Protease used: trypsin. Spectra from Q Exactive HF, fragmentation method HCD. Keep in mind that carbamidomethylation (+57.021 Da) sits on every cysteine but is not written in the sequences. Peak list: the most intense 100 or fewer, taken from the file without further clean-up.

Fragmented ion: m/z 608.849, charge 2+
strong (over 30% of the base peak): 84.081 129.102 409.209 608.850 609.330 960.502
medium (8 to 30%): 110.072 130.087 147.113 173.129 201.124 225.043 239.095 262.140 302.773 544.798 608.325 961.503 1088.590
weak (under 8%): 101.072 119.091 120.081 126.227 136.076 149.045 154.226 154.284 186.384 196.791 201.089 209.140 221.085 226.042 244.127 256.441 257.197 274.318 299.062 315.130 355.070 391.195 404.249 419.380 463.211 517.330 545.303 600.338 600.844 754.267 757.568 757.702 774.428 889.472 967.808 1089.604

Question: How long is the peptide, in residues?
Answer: It has 11 residues.

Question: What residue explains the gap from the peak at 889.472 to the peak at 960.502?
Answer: The observed gap, 71.030, agrees with the residue mass of alanine (A), 71.037.

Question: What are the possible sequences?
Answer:
- KKADQEISGLK | 0.99

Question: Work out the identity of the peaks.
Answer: immonium K-NH3 = 84.081, immonium Q = 101.072, y1-H2O = 129.102, y1-NH3 = 130.087, y1 = 147.113, b2 = 257.197, internal ADQ = 315.130, y4 = 404.249, y5 = 517.330, y10²⁺ = 544.798, y10²⁺ isotope = 545.303, precursor-NH3²⁺ = 600.338, precursor-NH3²⁺ isotope = 600.844, precursor²⁺ = 608.850, y7 = 774.428, y8 = 889.472, y9 = 960.502, y9 isotope = 961.503, y10 = 1088.590

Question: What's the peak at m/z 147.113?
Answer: The peak at m/z 147.113 belongs to y1, i.e. the last residue (K), charge 1+.